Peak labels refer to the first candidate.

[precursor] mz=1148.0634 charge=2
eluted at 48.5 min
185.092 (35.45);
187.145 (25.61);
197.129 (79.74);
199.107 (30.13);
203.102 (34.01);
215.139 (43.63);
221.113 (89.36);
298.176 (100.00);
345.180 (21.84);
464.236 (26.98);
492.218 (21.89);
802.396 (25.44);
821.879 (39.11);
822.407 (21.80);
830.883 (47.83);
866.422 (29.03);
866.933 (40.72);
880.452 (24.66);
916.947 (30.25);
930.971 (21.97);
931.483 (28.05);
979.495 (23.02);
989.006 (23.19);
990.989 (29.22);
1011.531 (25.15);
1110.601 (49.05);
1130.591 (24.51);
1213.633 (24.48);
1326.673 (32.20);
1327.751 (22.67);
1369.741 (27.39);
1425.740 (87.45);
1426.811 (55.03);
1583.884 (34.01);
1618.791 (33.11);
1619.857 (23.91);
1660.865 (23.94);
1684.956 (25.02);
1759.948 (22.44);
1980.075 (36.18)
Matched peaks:
| m/z | ion |
|---|---|
| 221.11 | y2 |
| 464.24 | y5 |
| 1618.79 | y16 |
| 215.14 | b2 |
| 1326.67 | b12 |
| 1425.74 | b13 |
| 203.10 | y2-H2O |
| 197.13 | b2-H2O |
| 298.18 | b3-H2O |
| 187.15 | a2 |
| 345.18 | int SGVT |
Leading candidate: LTTPTYGDLNHLVSATM(ox)SGVTT
ID confidence: 0.90
Modifications: oxidation on M17; Calculated mass: 2294.1100 Da; Precursor mass error: +1.0 ppm; Matched intensity: 40%; Bonds covered: 6 of 21; Residues whose order the peaks leave open: L1-T2, T3-Y6, G7-L12, S14-M17, S18-V20

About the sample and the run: Biological source: Homo sapiens. How were the ions fragmented? By HCD.